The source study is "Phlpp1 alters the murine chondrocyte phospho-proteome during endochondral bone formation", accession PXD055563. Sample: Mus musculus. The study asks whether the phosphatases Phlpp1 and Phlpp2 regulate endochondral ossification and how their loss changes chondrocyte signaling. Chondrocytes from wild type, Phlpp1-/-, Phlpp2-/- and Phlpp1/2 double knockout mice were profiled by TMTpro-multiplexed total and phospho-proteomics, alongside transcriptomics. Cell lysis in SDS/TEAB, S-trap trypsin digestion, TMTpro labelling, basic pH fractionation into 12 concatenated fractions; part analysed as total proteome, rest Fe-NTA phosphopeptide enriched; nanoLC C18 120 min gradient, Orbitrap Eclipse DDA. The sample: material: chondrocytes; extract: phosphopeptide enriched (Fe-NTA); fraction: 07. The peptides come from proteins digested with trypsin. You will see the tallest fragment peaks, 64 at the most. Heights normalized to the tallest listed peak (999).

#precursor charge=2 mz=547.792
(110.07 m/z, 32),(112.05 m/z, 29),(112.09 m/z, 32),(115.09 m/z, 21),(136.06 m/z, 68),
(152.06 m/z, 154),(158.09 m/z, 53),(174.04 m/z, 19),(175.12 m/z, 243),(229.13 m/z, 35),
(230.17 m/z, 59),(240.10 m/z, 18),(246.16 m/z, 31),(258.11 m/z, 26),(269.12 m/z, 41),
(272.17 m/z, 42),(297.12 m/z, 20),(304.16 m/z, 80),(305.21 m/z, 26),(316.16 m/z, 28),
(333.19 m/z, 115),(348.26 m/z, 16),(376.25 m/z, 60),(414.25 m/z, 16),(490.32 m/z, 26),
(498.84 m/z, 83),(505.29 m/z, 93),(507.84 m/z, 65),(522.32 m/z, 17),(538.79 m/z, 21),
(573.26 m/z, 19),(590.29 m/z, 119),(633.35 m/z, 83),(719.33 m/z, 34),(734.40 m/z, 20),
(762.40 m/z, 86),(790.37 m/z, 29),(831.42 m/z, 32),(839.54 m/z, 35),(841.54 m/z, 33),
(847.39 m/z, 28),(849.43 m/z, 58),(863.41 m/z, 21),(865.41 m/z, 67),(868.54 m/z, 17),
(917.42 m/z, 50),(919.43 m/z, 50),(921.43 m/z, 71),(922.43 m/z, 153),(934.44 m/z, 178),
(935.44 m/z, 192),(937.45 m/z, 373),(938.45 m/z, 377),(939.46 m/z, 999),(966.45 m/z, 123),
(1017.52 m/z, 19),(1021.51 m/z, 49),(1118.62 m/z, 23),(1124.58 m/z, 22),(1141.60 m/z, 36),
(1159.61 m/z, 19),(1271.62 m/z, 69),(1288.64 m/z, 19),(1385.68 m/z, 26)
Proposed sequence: [TMTpro]-AEQESAR
Chance of being right: 99%
Alternative assignments: n/a
Monoisotopic mass: 1093.5688 Da
Share of listed intensity explained: 24%
Bonds covered: 6 of 6
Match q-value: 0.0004
Protein: Plectin (Plec, Q9QXS1)
Location: 2173-2179
Peaks accounted for: 112.09: Imm-R-NH3; 158.09: y1-NH3; 175.12: y1; 229.13: y2-NH3; 246.16: y2; 305.21: intact tag; 316.16: y3-NH3; 333.19: y3; 348.26: a1; 376.25: b1; 505.29: b2; 538.79: parent-H2O²⁺; 573.26: y5-NH3; 590.29: y5; 633.35: b3; 719.33: y6; 734.40: a4; 762.40: b4; 831.42: b5-H2O; 849.43: b5